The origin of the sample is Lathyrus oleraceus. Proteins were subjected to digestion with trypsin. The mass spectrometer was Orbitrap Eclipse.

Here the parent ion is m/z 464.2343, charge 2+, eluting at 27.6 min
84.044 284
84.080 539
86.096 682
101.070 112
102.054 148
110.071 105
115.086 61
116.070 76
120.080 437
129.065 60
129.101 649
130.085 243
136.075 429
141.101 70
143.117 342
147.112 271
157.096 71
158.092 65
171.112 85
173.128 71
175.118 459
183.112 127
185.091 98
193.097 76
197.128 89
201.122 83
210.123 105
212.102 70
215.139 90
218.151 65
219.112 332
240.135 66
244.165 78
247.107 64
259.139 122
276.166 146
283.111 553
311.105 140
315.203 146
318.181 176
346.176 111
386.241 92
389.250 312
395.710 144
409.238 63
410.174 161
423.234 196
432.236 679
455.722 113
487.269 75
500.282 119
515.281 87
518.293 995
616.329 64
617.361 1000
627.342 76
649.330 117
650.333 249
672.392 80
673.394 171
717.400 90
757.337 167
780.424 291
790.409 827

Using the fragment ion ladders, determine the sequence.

The precursor has m/z 464.2343 and charge 2+, which gives a neutral mass of 926.454 Da.

y series, reading in from the C-terminus, initial value water plus a proton (19.018):
y1 175.118: +156.100 = R
y2 276.166: +101.048 = T
y3 389.250: +113.084 = L/I
y4 518.293: +129.043 = E
y5 617.361: +99.068 = V
y6 780.424: +163.063 = Y
Remainder from the last y ion to MH+: 147.04 = M(+15.99)

b series, reading in from the N-terminus, initial value a proton (1.007):
b2 311.105: +310.098 = possibly M(+15.99) + Y (order not shown)
b3 410.174: +99.069 = V

Calculated mass 926.453 Da; matched peptide M[Oxidation]YVEITR. These steps cannot tell L from I.

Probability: 99%
Marked peaks:
84.044: imm. E-H2O
86.096: imm. L/I
102.054: imm. E
136.075: imm. Y
158.092: y(1)-NH3
175.118: y(1)
247.107: b(2)-CH4SO
259.139: y(2)-NH3
276.166: y(2)
283.111: a(2)
311.105: b(2)
346.176: b(3)-CH4SO
389.250: y(3)
410.174: b(3)
432.236: p-CH4SO^2
455.722: p-NH3^2
500.282: y(4)-H2O
518.293: y(4)
617.361: y(5)
780.424: y(6)